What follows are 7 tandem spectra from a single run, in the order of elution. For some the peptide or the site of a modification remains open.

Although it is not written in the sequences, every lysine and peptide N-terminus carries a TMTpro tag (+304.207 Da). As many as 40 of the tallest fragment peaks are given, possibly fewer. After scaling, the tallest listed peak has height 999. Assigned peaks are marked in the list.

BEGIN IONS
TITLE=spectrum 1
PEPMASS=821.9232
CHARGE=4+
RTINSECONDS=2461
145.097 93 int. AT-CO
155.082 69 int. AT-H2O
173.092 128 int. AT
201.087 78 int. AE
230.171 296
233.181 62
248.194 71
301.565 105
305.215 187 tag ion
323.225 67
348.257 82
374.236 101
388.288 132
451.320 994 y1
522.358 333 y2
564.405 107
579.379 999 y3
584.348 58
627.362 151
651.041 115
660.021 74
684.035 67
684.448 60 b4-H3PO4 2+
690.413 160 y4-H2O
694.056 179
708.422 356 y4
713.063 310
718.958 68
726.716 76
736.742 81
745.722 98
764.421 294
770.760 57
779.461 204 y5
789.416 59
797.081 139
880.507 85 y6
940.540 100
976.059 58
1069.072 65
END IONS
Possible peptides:
#1 S[+79.9663]KKES[+79.9663]GEGAEAEGATAEGAK as its M+1 isotope 0.90
Monoisotopic mass: 3282.6528 Da
Protein's organism: Mus musculus

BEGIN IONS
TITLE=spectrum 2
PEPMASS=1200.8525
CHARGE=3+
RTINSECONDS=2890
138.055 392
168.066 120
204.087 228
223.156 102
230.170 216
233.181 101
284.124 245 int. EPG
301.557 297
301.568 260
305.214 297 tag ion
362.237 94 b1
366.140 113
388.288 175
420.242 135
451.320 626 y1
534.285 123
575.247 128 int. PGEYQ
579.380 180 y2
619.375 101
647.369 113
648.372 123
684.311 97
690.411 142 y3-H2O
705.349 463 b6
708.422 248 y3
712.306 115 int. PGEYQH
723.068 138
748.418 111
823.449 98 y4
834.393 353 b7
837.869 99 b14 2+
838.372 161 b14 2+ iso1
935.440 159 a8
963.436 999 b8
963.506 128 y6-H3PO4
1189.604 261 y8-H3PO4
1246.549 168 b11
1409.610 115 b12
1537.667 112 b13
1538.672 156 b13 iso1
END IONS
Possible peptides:
#1 GGGGGDEEPGEYQHIQTES[+79.9663]PES[+79.9663]ADEQK as its M+1 isotope 0.85
#2 GGGGGDEEPGEYQHIQT[+79.9663]ESPES[+79.9663]ADEQK as its M+1 isotope 0.15
The peaks do not settle the modification site.
Monoisotopic mass: 3598.5271 Da
Protein's organism: Mus musculus

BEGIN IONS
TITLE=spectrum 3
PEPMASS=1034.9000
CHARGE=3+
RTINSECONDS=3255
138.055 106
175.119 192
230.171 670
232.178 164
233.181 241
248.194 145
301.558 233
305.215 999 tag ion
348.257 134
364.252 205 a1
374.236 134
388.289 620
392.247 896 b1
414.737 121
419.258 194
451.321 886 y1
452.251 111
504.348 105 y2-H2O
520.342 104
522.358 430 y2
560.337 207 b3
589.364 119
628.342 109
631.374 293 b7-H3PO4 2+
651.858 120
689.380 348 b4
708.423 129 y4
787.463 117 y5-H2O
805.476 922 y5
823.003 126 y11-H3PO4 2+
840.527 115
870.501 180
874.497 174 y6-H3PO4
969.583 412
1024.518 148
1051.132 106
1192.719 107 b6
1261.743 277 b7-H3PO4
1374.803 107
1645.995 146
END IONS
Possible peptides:
#1 SPAEAKS[+79.9663]PAAVKS[+79.9663]PGEAK as its M+1 isotope 0.99
Monoisotopic mass: 3100.6717 Da
Protein's organism: Mus musculus

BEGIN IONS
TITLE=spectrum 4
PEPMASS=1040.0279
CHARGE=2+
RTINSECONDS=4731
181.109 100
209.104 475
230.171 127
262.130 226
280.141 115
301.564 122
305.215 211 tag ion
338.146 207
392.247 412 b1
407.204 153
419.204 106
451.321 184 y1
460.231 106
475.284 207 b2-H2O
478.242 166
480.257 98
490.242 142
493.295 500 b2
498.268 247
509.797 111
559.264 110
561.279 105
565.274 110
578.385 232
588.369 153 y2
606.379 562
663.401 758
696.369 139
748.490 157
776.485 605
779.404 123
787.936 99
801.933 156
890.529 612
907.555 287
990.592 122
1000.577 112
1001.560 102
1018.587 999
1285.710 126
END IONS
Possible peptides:
#1 STS[+79.9663]QLSQTESGHK as its M+1 isotope 0.30
#2 STSQLSQTES[+79.9663]GHK as its M+1 isotope 0.10
#3 STSQLS[+79.9663]QTESGHK as its M+1 isotope 0.10
#4 STSQLSQT[+79.9663]ESGHK as its M+1 isotope 0.05
#5 anything else 0.45
The peaks do not settle the modification site.

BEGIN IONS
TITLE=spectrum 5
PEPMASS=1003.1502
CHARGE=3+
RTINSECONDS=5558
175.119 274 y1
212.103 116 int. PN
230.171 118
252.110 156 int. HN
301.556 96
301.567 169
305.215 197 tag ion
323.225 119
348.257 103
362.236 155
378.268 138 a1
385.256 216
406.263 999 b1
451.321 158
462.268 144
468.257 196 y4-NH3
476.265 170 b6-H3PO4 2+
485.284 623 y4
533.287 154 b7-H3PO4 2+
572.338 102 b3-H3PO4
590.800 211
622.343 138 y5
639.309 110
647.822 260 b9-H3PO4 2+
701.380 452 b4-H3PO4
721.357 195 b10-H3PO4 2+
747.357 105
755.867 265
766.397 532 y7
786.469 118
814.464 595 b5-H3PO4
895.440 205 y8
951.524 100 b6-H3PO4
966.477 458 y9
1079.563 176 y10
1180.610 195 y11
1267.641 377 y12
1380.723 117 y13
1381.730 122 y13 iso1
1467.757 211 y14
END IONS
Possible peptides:
#1 TPS[+79.9663]ELHNDNFSLSTIAEGSHPNVR as its M+1 isotope 0.95
Monoisotopic mass: 3005.4205 Da
Protein's organism: Mus musculus

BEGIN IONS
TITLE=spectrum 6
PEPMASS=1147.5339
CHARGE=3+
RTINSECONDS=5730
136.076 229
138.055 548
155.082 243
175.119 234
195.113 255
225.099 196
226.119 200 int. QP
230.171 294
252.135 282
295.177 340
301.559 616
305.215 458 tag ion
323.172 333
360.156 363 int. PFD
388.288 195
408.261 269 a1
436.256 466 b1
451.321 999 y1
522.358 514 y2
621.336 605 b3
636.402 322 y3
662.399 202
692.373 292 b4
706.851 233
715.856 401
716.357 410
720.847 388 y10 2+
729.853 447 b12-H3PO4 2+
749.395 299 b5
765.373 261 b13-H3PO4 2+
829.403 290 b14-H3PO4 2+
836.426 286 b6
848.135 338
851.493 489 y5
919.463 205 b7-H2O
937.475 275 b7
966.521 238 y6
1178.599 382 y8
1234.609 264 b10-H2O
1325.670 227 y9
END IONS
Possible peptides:
#1 MGQAGSTISN[+0.9840]S[+79.9663]HAQPFDFPDDSQNAK as its M+1 isotope 0.90
Monoisotopic mass: 3438.5685 Da
Protein's organism: Mus musculus

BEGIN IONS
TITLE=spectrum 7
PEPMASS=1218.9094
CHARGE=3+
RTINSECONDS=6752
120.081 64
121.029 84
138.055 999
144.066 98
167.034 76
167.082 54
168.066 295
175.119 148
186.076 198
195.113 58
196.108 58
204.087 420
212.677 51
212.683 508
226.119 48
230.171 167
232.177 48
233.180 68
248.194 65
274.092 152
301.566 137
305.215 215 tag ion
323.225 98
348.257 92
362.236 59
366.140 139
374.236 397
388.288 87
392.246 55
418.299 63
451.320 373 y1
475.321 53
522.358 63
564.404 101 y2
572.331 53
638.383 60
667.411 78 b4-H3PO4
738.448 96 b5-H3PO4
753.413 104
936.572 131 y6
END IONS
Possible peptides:
#1 S[+79.9663]PPVAM[+15.9949]ETASTGMAAVPDALDHS[+79.9663]PSSTLK as its M+2 isotope 0.50
#2 S[+79.9663]PPVAMETASTGM[+15.9949]AAVPDALDHS[+79.9663]PSSTLK as its M+2 isotope 0.10
#3 anything else 0.40
The peaks do not settle the modification site.

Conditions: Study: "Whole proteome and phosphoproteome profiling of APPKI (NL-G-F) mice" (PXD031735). Species of origin: Mus musculus. Sample details: material: brain. enzyme=trypsin. These are HCD spectra acquired on Q Exactive HF.